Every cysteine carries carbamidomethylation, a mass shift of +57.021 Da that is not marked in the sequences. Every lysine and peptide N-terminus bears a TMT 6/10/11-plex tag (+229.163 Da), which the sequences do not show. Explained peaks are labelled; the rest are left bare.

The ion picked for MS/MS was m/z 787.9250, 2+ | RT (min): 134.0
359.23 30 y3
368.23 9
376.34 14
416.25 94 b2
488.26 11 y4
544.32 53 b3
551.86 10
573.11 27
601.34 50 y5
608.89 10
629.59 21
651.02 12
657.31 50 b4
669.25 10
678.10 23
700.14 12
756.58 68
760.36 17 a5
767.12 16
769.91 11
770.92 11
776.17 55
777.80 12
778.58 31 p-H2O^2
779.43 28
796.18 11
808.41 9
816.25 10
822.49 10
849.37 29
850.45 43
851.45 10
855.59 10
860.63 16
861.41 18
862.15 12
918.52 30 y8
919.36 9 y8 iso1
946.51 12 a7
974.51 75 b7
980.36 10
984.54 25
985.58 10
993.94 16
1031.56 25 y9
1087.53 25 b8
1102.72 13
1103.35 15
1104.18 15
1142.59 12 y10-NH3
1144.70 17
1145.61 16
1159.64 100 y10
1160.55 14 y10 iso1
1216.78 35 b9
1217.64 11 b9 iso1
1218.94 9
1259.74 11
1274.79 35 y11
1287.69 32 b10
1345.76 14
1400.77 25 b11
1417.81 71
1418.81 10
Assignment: ADQIMGELEALR - almost certain, 99%
Precursor mass error: +1.1 ppm | Bond coverage: 9 of 11 | Precursor neutral mass: 1573.835 Da | Order not shown by the fragments: M5-E7

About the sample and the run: organism=Paratrimastix pyriformis. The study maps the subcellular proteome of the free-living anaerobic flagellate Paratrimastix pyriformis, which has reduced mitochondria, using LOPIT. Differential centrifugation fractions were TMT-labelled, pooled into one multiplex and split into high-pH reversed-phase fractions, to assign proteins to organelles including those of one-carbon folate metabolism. Sample conditions: material: cells; tmt channels: differential centrifugation subcellular fractions (LOPIT). The protein sample was treated with trypsin for digestion. Setup: Orbitrap Fusion, CID. Fragment tolerance: 0.5 m/z.